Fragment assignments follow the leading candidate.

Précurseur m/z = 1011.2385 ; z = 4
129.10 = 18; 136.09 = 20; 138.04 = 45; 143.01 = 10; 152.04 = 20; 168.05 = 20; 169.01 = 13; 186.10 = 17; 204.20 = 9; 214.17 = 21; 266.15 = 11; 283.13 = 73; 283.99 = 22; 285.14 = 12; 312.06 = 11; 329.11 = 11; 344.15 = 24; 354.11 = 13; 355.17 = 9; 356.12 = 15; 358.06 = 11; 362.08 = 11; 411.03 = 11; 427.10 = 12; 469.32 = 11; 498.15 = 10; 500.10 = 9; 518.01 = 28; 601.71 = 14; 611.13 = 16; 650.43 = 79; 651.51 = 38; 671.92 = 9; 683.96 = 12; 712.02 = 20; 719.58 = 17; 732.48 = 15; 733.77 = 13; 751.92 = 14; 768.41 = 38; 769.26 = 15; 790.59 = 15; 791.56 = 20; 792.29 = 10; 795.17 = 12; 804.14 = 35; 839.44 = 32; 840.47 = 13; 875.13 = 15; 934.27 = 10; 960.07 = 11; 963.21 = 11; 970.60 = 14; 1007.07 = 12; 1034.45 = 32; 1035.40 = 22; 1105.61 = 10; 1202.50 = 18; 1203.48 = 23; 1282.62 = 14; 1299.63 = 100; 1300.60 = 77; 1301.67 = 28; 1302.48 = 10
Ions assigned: -
Candidates: no reliable match
Precursor neutral mass: 4040.925 Da

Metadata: Origin (species): Mus musculus. The sample: material: endothelial cells; extract: phosphopeptide enrichment, Fe-NTA. Note that the instrument was Orbitrap Fusion Lumos. Fragment masses are of low resolution, good to about 0.5 m/z.